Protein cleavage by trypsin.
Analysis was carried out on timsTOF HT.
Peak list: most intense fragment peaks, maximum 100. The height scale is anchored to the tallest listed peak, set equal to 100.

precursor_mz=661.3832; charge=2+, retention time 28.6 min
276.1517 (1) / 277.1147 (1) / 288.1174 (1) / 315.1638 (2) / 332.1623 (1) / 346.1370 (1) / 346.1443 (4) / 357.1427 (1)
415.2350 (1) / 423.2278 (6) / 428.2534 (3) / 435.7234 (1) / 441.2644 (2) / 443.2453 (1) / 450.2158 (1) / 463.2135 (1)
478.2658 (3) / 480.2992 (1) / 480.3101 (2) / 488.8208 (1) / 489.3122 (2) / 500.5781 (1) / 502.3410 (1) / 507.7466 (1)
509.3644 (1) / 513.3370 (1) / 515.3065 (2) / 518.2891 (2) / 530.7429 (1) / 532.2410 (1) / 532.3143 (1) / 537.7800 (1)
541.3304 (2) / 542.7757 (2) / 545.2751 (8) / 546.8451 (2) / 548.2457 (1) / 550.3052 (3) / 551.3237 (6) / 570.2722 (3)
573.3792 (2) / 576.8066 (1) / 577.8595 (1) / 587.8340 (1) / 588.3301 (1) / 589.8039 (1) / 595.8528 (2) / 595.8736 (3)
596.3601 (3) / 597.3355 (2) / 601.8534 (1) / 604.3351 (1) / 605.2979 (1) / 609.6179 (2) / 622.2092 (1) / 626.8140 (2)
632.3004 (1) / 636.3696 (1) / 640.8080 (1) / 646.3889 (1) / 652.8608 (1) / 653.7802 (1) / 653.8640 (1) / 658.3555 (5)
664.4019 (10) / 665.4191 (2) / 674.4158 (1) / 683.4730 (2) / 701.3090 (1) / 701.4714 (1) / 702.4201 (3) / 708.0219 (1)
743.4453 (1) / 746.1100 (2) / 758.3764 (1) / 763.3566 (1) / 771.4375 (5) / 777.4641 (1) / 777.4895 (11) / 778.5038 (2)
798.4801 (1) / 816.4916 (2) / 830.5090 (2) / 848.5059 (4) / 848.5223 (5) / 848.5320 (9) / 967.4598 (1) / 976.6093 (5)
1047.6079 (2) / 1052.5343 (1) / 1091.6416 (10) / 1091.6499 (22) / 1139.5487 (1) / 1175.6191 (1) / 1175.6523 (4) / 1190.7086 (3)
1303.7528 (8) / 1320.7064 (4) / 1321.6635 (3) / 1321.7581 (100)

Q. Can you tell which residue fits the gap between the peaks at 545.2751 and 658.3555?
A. For a gap of 113.0804, the match is leucine or isoleucine (L/I), with residue mass 113.0841.

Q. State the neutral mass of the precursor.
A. 1320.752 Da, i.e. (m/z − 1.00728) × 2.

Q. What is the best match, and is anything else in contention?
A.
1. MVDKAIIKFEK (high)

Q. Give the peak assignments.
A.
276.1517  y2
315.1638  internal DKA
346.1443  b3
423.2278  y3
428.2534  internal DKAI
441.2644  b8-H2O++
480.2992  y8-NH3++
488.8208  y8++
502.3410  internal IIKF
545.2751  b5
551.3237  y4
588.3301  b10++
595.8528  y10++
596.3601  y10++ isotope
646.3889  y5-H2O
652.8608  precursor-NH3++
658.3555  b6
664.4019  y5
743.4453  a7
771.4375  b7
777.4895  y6
830.5090  y7-H2O
848.5223  y7
976.6093  y8
1091.6499  y9
1175.6523  b10
1190.7086  y10
1321.7581  precursor